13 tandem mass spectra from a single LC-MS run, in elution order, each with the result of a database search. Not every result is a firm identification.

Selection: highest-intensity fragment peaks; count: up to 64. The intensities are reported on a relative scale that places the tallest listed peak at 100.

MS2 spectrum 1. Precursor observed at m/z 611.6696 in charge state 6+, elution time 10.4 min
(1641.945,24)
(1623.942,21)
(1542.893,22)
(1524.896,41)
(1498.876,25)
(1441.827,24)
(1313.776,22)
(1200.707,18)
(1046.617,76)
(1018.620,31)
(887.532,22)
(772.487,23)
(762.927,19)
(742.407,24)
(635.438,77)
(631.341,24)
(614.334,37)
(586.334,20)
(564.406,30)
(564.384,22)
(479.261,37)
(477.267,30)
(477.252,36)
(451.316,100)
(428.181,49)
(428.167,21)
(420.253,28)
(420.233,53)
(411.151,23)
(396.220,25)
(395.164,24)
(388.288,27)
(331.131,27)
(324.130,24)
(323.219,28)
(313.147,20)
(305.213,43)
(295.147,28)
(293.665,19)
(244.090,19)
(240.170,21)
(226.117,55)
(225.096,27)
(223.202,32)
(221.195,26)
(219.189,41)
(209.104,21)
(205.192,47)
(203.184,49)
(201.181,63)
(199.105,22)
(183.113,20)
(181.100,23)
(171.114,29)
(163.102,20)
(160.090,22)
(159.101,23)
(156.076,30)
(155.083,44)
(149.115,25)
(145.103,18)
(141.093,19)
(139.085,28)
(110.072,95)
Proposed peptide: (+304.21)-DGHK(+304.21)PGLQTVPTNDPQVQDAAN(+0.98)HAIK(+304.21)
Posterior probability: 0.75
Runners-up: (+304.21)-DGHK(+304.21)PGLQTVPTN(+0.98)DPQVQDAANHAIK(+304.21), probability 0.10; (+304.21)-DGHK(+304.21)PGLQTVPTNDPQVQDAANHAIK(+304.21) with an M+1 precursor, probability 0.05
Precursor neutral mass: 3663.974 Da
Peak annotations, assuming the first:
H immonium	110.07
whole tag	305.21
PTN internal	313.15
AN(+0.98)H internal	324.13
AAN(+0.98)H internal	395.16
b1	420.23
y1	451.32
b2	477.27
y2	564.41
a3	586.33
y3	635.44
b9-H2O 2+	762.93
y4	772.49
y5	887.53
a4	1018.62
b4	1046.62
b6	1200.71
b7	1313.78
b8	1441.83
b9-H2O	1524.90
b9	1542.89
b10-H2O	1623.94
b10	1641.95

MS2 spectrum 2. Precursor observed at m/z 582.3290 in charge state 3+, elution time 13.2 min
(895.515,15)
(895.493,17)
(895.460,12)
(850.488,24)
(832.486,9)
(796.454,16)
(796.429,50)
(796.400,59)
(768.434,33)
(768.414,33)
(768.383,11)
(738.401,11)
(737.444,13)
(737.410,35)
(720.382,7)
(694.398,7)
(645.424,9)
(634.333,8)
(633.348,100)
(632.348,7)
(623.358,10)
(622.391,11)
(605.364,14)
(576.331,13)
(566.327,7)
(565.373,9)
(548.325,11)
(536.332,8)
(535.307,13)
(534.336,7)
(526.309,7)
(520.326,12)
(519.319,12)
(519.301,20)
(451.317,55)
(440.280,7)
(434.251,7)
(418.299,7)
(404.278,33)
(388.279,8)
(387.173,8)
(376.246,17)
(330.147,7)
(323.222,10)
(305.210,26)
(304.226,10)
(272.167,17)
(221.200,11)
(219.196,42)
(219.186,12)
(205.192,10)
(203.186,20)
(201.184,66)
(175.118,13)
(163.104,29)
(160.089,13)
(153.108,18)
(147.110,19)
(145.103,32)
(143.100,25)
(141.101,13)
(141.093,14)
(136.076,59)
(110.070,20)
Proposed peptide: (+304.21)-VDGGYVLN(+0.98)GNK(+304.21)
Posterior probability: 0.60
Runners-up: (+304.21)-VDGGYVLNGN(+0.98)K(+304.21), probability 0.30
Precursor neutral mass: 1743.965 Da
Peak annotations, assuming the first:
Y immonium	136.08
whole tag	305.21
b1	404.28
y1	451.32
b2	519.30
a3	548.33
b3	576.33
y3-NH3	605.36
y3	622.39
b4	633.35
y4-NH3	720.38
y4	737.41
a5	768.41
b5	796.40
y5	850.49
b6	895.49

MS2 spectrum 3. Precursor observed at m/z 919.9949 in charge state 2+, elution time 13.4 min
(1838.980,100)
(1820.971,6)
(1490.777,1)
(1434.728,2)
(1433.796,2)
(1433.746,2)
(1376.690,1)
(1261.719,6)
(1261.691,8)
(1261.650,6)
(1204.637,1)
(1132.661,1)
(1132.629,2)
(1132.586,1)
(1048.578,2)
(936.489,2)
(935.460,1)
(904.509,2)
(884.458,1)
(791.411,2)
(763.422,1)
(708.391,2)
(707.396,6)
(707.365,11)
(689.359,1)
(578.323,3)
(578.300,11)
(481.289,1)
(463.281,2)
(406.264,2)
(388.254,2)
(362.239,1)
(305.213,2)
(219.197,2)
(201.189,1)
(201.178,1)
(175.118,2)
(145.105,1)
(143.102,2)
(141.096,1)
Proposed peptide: (+304.21)-TGN(+0.98)GGVIIDSGTSVTR
Posterior probability: 0.99
Runners-up: none in contention
Mods: an iTRAQ 8-plex tag on the N-terminus and deamidation on N3; Matched intensity: 75%; Precursor neutral mass: 1837.975 Da
Peak annotations:
y1	175.12
whole tag	305.21
b1	406.26
b2	463.28
b3	578.30
y7-H2O	689.36
y7	707.37
a6	763.42
b6	791.41
b7	904.51
y10	1048.58
b9	1132.63
y12	1204.64
y13	1261.69
y14	1376.69
y15	1433.75
precursor	1838.98

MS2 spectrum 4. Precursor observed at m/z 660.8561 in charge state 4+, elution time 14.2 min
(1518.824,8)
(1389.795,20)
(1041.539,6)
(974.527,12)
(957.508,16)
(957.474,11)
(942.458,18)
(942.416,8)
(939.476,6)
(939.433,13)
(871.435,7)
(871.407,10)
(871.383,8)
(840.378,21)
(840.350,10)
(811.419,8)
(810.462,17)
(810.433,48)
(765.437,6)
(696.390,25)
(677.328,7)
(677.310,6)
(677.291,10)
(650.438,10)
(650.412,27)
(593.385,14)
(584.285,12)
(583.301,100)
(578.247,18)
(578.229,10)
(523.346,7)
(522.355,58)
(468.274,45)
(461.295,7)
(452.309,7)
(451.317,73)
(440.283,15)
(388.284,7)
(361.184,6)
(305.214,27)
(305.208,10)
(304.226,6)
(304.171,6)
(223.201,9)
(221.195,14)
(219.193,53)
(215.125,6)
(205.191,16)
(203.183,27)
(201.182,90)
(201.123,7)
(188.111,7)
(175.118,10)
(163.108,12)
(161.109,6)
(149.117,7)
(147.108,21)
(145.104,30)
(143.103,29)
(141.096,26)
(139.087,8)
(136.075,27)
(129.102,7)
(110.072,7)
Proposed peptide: (+304.21)-YDLNFK(+304.21)EENNN(+0.98)GAAK(+304.21)
Posterior probability: 0.85
Runners-up: none in contention
Mods: an iTRAQ 8-plex tag on the N-terminus, an iTRAQ 8-plex tag on K6, deamidation on N11 and an iTRAQ 8-plex tag on K15; Matched intensity: 43%; Precursor neutral mass: 2639.395 Da
Peak annotations:
Y immonium	136.08
whole tag	305.21
a1	440.28
y1	451.32
b1	468.27
y2	522.36
b2	583.30
y3	593.39
y4	650.41
b3	696.39
y5	765.44
b4	810.43
b5-H2O	939.48
b5	957.51
b6	1389.80
b7	1518.82

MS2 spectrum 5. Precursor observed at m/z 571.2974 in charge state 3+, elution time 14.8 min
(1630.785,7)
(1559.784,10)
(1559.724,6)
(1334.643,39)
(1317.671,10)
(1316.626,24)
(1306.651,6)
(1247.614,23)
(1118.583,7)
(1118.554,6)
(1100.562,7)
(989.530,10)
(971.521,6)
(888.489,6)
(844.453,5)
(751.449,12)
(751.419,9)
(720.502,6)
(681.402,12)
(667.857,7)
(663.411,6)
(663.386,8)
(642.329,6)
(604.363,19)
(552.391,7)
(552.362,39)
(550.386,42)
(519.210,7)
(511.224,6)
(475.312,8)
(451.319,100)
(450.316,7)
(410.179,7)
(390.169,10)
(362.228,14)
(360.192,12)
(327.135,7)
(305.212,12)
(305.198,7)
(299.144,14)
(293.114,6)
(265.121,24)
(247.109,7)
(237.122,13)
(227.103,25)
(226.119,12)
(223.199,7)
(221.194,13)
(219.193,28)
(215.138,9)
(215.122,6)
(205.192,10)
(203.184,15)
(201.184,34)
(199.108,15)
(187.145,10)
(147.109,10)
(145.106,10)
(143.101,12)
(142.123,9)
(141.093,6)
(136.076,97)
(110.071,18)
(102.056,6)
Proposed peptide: LTYYTPEYETK(+304.21)
Posterior probability: 0.65
Runners-up: none in contention
Precursor neutral mass: 1710.870 Da
Peak annotations:
E immonium	102.06
Y immonium	136.08
a2	187.15
b2	215.14
whole tag	305.21
b3-H2O	360.19
PEY internal	390.17
y1	451.32
PEYE internal	519.21
y2	552.36
y3-H2O	663.39
y3	681.40
y8-NH3	1317.67

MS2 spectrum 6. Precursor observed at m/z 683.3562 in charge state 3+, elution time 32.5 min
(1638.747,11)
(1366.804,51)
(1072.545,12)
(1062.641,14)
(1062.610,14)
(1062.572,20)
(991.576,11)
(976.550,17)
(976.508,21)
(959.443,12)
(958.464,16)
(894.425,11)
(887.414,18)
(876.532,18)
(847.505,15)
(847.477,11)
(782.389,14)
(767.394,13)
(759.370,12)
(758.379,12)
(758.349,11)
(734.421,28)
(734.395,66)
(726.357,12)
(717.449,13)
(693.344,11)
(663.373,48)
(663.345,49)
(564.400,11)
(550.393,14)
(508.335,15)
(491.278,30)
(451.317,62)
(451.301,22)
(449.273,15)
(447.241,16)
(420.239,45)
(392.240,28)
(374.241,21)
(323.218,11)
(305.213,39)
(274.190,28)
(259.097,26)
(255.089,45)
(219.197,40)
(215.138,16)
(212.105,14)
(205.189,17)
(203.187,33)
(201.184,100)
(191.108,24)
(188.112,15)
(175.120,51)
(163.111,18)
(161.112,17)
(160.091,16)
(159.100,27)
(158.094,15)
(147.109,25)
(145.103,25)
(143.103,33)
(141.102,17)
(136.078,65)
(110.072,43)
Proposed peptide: (+304.21)-SGVDAIEIAEHSMEVR with an M+1 precursor
Posterior probability: 0.99
Runners-up: none in contention
Mods: an iTRAQ 8-plex tag on the N-terminus; Matched intensity: 25%; Precursor neutral mass: 2047.047 Da (M+1 peak)
Peak annotations:
H immonium	110.07
y1-NH3	158.09
y1	175.12
y2	274.19
whole tag	305.21
b1	392.24
b2	449.27
b4	663.37
b5	734.40
y6	758.35
b6	847.48
y7	887.41
b7	976.51
y15-NH3	1638.75

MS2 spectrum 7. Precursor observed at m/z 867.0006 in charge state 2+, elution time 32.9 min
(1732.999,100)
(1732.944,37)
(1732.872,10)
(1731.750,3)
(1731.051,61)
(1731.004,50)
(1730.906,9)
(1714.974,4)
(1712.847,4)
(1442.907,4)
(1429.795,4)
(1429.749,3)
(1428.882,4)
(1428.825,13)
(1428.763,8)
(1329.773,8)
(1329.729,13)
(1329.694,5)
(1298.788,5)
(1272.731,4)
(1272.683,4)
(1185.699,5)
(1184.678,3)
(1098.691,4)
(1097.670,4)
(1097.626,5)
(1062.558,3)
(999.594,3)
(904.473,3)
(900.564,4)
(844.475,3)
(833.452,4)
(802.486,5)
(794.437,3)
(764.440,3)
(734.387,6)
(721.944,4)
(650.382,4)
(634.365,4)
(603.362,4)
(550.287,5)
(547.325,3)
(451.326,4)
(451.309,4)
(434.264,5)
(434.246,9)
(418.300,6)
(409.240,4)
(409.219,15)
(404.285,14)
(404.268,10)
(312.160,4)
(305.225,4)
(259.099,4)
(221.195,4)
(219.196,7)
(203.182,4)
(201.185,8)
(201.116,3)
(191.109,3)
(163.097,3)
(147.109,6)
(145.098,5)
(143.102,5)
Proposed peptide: (+304.21)-VGPISAAVPIN(+0.98)SFR
Posterior probability: 0.80
Runners-up: none in contention
Precursor neutral mass: 1731.987 Da
Peak annotations:
b1	404.29
y3	409.22
y6	734.39
y7	833.45
y8	904.47
y10	1062.56
y12	1272.68
y13	1329.73
precursor	1733.00

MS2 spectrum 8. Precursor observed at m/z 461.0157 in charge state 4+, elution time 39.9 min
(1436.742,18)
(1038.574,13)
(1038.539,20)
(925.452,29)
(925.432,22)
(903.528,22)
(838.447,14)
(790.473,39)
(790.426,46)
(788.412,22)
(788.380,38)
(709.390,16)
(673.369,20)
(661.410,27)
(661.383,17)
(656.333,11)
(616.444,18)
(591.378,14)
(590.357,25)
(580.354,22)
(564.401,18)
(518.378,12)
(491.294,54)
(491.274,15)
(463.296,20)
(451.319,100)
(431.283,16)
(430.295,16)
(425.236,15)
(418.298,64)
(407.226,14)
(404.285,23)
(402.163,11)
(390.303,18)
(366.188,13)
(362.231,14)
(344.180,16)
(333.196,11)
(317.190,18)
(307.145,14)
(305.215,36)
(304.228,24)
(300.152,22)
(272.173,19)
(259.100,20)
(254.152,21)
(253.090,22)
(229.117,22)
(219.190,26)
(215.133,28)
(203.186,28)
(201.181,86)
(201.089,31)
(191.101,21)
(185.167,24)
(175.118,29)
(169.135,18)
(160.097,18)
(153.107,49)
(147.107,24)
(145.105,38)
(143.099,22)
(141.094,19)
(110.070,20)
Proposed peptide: (+304.21)-WVAEIVEEEK(+304.21) with an M+1 precursor
Posterior probability: 0.99
Runners-up: none in contention
Mods: an iTRAQ 8-plex tag on the N-terminus and an iTRAQ 8-plex tag on K10; Matched intensity: 24%; Precursor neutral mass: 1840.034 Da (M+1 peak)
Peak annotations:
whole tag	305.22
y1	451.32
a1	463.30
b1	491.29
y2	580.35
b2	590.36
b3	661.41
y3	709.39
b4	790.43
y4	838.45
b5	903.53

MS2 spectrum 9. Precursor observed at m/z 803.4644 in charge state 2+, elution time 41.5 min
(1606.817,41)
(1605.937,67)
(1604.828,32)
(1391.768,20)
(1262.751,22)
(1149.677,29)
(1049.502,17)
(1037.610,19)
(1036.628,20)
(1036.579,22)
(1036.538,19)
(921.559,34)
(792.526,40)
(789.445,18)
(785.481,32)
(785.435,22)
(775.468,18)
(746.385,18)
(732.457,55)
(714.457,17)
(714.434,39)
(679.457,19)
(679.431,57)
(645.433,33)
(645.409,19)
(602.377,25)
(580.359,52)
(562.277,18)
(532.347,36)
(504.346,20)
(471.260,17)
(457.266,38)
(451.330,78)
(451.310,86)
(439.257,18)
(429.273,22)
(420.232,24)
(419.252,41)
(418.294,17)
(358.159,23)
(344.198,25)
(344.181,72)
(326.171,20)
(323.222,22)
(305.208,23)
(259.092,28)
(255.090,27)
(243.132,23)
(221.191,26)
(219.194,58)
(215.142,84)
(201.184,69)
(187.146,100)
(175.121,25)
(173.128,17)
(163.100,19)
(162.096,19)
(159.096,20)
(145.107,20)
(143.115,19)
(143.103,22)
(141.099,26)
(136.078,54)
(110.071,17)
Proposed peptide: TIEILDELVEK(+304.21)
Posterior probability: 0.99
Runners-up: none in contention
Mods: an iTRAQ 8-plex tag on K11; Matched intensity: 36%; Precursor neutral mass: 1604.914 Da
Peak annotations:
a2	187.15
b2	215.14
b3-H2O	326.17
b3	344.18
LDE internal	358.16
a4	429.27
b4-H2O	439.26
y1	451.31
b4	457.27
y2	580.36
y3	679.43
y4	792.53
y5	921.56
y6	1036.58
y7	1149.68
y8	1262.75
y9	1391.77

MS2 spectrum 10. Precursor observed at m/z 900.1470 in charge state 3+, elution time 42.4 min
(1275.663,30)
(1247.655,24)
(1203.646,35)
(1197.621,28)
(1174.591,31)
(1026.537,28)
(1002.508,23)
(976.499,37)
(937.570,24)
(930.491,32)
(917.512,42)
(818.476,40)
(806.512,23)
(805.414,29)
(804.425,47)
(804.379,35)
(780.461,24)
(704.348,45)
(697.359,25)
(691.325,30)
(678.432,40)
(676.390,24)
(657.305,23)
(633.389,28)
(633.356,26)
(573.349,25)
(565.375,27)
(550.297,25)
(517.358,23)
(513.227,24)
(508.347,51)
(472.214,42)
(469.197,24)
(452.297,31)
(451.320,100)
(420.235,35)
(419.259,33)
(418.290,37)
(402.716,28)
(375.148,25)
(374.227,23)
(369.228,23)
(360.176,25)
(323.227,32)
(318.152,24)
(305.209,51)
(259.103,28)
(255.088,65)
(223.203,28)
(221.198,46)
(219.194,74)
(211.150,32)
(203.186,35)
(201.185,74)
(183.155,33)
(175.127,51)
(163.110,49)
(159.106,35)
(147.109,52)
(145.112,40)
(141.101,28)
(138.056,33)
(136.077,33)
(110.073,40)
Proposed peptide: (+304.21)-GGPGMPEMLTPTSAIM(+15.99)GAGLGK(+304.21) with an M+1 precursor
Posterior probability: 0.55
Runners-up: none in contention
Precursor neutral mass: 2697.419 Da (M+1 peak)
Peak annotations:
b2	419.26
y1	451.32
y2	508.35
y4	678.43
y6	806.51
b7	930.49
b9	1174.59
a10	1247.66
b10	1275.66

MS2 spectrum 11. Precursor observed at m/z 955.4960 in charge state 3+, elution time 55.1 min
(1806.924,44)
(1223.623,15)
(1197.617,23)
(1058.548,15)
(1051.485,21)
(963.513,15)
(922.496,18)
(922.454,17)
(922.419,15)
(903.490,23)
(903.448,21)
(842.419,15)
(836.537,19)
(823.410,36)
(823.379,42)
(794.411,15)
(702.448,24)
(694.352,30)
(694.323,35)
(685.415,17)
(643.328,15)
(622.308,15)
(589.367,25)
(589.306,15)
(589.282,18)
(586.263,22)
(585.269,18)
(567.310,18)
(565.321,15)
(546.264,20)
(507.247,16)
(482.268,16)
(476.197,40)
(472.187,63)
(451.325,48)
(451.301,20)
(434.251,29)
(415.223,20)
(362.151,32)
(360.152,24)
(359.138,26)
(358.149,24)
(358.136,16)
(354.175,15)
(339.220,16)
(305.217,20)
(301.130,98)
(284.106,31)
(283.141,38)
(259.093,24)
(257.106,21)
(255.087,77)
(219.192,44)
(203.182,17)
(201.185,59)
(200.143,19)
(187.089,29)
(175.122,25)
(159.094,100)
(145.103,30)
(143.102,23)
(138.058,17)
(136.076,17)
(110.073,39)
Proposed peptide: (+304.21)-EMDMQILNADTSTMSEK(+304.21)RR
Posterior probability: 0.20
Runners-up: (+304.21)-GNLLFEQDQN(+0.98)WDVALMSFK(+304.21), probability 0.05
Precursor neutral mass: 2863.466 Da
Peak annotations, assuming the first:
y1	175.12
b1	434.25
y14 2+	963.51

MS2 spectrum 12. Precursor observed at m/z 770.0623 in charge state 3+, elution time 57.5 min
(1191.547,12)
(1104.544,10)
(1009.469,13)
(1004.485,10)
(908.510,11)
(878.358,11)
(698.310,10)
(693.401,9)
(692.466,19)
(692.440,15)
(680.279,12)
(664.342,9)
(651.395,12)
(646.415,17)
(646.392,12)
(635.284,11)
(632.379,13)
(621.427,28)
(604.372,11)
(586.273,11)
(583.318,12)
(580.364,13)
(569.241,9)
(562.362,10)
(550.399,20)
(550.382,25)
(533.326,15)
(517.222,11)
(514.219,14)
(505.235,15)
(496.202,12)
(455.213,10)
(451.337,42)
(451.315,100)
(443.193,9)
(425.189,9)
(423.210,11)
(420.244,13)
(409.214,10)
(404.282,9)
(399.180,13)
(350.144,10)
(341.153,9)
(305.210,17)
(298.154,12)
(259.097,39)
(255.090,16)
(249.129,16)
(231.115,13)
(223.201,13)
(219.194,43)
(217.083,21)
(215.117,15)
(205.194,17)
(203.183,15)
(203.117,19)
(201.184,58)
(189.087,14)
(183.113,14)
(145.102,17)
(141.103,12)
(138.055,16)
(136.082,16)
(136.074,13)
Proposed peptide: TTGQEYSELLSEFMAAVK(+304.21)
Posterior probability: 0.90
Runners-up: none in contention
Mods: an iTRAQ 8-plex tag on K18; Matched intensity: 23%; Precursor neutral mass: 2307.165 Da
Peak annotations:
Y immonium	136.07
whole tag	305.21
y1	451.32
b5	517.22
y2	550.38
y3	621.43
b6	680.28
y4	692.47
b8-H2O	878.36
b11-H2O	1191.55

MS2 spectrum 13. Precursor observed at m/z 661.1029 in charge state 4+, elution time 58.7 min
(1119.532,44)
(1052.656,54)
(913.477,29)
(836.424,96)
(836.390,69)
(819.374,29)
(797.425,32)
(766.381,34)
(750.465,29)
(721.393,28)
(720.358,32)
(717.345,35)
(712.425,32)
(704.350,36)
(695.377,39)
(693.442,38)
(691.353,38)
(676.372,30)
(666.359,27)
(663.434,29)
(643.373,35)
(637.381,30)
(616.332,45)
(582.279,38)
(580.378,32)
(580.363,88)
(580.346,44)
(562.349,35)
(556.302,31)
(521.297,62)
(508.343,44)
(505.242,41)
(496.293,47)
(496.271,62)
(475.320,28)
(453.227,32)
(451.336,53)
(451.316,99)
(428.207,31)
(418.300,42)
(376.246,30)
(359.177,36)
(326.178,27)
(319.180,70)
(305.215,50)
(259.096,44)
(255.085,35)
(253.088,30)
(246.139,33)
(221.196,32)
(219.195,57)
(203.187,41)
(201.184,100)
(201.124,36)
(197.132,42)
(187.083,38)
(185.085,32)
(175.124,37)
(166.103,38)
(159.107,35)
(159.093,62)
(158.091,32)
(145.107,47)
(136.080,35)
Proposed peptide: (+304.21)-TDNSNPWWTLLENAIEK(+304.21) with an M+2 precursor
Posterior probability: 0.45
Runners-up: (+304.21)-TDNSNPWWTLLEN(+0.98)AIEK(+304.21) with an M+1 precursor, probability 0.35
Precursor neutral mass: 2640.382 Da (M+2 peak)
Peak annotations, assuming the first:
W immonium	159.09
y1	451.32
b2	521.30
y2-H2O	562.35
y2	580.36
y3	693.44
b4-H2O	704.35
b5-NH3	819.37
b5	836.39
b7	1119.53

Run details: The sample material stems from Arachis hypogaea. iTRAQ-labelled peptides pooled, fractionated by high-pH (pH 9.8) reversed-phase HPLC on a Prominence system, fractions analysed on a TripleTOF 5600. Recorded for this sample: run type: fraction series; material: shell; extract: high-pH reversed-phase peptide fraction; itraq channels: mixed treatment conditions. Proteins were proteolysed with trypsin. Acquisition instrument: TripleTOF 5600.